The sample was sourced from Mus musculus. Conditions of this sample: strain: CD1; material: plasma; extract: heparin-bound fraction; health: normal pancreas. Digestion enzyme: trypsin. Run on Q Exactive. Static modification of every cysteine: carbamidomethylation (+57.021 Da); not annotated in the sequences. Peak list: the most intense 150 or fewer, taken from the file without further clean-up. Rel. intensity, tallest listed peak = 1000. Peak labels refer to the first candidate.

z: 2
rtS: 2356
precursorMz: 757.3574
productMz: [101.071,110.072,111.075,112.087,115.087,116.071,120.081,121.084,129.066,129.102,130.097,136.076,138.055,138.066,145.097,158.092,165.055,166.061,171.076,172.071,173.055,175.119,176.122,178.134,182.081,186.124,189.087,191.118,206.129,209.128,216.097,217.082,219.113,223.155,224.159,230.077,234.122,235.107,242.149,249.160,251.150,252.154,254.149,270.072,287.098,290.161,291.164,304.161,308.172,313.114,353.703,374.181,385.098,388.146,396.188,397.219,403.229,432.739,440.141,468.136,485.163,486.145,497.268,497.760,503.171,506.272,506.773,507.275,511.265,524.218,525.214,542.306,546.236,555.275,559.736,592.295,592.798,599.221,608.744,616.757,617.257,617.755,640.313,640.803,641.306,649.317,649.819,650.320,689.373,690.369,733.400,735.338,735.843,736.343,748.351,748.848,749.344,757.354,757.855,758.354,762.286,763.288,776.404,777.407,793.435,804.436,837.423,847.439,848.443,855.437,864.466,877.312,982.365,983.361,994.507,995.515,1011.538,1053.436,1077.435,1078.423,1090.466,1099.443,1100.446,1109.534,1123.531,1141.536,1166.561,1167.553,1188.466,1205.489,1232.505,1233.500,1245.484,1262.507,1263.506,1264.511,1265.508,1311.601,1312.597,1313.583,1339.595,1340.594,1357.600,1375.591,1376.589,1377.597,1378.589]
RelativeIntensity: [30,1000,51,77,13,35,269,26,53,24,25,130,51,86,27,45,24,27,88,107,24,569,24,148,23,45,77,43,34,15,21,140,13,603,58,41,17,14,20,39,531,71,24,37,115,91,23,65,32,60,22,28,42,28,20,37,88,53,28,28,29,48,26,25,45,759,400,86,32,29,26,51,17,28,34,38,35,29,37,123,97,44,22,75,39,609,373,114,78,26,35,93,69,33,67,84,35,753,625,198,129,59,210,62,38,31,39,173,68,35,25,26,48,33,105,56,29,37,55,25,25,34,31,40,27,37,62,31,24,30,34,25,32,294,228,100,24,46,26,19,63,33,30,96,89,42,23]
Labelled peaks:
y1 +R 175.119
y2 +E 304.161
y3 +V 403.229
y6 +SFR 793.435
y6++ 397.219
y7 +A 864.466
y7++ 432.739
y8 +F 1011.538
y8++ 506.272
y10++ +GD 592.295
y11++ +N 649.317
b2 +TD 217.082
b4 +NG 388.146
b5 +D 503.171
b12 1339.595
y1-NH3 158.092
y4-NH3 542.306
y5-NH3 689.373
y6-NH3 776.404
y7-NH3 847.439
y8-NH3 994.507
y8-H2O++ 497.268
y8-NH3++ 497.760
y9-NH3 1109.534
y9-NH3++ 555.275
y10-NH3 1166.561
y11-H2O++ 640.313
y11-NH3++ 640.803
b3-H2O 313.114
b5-H2O 485.163
b5-NH3 486.145
a2 189.087
a12 1311.601
prec-H2O++ 748.351
prec-NH3++ 748.848
prec++ 757.354
int. NG 172.071
int. GD 173.055
int. FA-CO 191.118
int. FA 219.113
int. DN 230.077
int. SF 235.107
int. DNG 287.098
imm R-NH3 112.087
imm F 120.081
imm F isotope 121.084
y1 isotope 176.122
y8++ isotope 506.773
y8++ 2nd isotope 507.275
y10++ isotope 592.798
y11-NH3++ isotope 641.306
y11++ isotope 649.819
y11++ 2nd isotope 650.320
prec-NH3++ isotope 749.344
prec++ isotope 757.855
prec++ 2nd isotope 758.354
y6-NH3 isotope 777.407
y7-NH3 isotope 848.443
y8-NH3 isotope 995.515
a12 isotope 1312.597
b12 isotope 1340.594
Sequence: TDNGDFASFRVER
Conf.: 0.99
Monoisotopic mass: 1512.6957 Da | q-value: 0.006 | Protein: Histidine-rich glycoprotein (Hrg, Q9ESB3) | Residues: 165-177 | Taxon: Mus musculus | Residues the ladder does not order: T1-D2, S8-R10